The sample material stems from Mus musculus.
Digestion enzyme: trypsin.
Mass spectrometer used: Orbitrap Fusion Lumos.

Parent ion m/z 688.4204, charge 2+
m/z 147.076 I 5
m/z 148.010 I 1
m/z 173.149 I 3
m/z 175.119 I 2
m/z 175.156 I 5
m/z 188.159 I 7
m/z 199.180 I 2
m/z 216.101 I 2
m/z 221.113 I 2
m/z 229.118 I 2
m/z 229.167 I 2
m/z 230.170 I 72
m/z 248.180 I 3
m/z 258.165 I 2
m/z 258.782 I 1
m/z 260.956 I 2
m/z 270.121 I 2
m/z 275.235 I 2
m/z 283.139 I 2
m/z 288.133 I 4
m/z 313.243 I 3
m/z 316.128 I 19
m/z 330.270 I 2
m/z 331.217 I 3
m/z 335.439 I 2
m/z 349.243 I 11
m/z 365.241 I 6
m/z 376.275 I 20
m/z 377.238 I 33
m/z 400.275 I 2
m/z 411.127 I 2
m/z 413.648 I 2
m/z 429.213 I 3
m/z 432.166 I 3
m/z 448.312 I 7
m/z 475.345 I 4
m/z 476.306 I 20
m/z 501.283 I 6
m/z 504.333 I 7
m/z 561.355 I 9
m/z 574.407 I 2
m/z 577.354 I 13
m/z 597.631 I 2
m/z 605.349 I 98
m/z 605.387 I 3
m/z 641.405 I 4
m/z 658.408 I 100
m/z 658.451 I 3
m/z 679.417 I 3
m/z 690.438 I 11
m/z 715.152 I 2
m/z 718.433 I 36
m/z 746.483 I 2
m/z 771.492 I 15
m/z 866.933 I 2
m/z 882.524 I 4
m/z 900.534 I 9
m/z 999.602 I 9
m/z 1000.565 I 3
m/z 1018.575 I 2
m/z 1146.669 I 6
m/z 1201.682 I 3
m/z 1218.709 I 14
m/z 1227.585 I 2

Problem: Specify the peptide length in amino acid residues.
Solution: Peptide length = 8 residues.

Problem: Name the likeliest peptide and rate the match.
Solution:
1) [+229.1629]-FVEIPGQK[+229.1629] (0.99)

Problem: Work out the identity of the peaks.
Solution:
* 229.118 = int VE
* 230.170 = intact tag
* 283.139 = int PGQ
* 349.243 = a1
* 376.275 = y1
* 377.238 = b1
* 448.312 = a2
* 476.306 = b2
* 504.333 = y2
* 561.355 = y3
* 577.354 = a3
* 605.349 = b3
* 658.408 = y4
* 679.417 = precursor-H2O++
* 690.438 = a4
* 718.433 = b4
* 771.492 = y5
* 882.524 = y6-H2O
* 900.534 = y6
* 999.602 = y7
* 1000.565 = b7

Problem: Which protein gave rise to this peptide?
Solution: Lupus La protein homolog (Ssb, P32067), residues 167 to 174.

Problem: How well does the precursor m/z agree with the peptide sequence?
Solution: With a calculated m/z of 688.4211, the error comes to -1.0 ppm.

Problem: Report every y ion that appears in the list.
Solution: y1, y2, y3, y4, y5, y6 and y7.

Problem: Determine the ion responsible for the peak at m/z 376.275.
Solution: That's y1 at m/z 376.275, in other words the last residue (K), charge 1+.